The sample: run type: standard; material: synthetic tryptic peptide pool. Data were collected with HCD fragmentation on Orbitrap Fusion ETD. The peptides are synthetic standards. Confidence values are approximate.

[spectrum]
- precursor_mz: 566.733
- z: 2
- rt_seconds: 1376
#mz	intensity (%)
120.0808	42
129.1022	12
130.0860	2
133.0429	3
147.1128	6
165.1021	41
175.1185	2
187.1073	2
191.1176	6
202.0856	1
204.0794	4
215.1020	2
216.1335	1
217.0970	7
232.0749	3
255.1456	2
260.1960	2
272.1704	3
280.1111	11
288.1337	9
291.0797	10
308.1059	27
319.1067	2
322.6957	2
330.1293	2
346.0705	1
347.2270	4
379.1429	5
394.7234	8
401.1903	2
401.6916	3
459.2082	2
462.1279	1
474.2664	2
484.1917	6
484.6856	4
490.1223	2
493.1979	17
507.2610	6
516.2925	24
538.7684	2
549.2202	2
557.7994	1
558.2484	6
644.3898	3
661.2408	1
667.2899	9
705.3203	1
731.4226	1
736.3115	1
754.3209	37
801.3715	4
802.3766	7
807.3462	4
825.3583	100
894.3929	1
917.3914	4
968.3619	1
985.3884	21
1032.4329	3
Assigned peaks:
| m/z | ion |
|---|---|
| 147.1128 | y1 |
| 260.1960 | y2 |
| 347.2270 | y3 |
| 507.2610 | y4 |
| 667.2899 | y5 |
| 754.3209 | y6 |
| 825.3583 | y7 |
| 985.3884 | y8 |
| 493.1979 | y8^2 |
| 308.1059 | b2 |
| 379.1429 | b3 |
| 129.1022 | y1-18 |
| 130.0860 | y1-17 |
| 736.3115 | y6-18 |
| 807.3462 | y7-18 |
| 484.1917 | y8-18^2 |
| 484.6856 | y8-17^2 |
| 280.1111 | a2 |
| 204.0794 | C(+57.02)A-28 internal |
| 232.0749 | C(+57.02)A internal |
| 319.1067 | C(+57.02)AS internal |
| 120.0808 | F immonium |
| 133.0429 | C(cam) immonium |
Interpretation: FC(+57.02)ASC(+57.02)C(+57.02)SLK
Confidence: very strong
Could also be: n/a
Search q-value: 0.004
Cleavage: one end was not made by the enzyme
Residues whose order the peaks leave open: none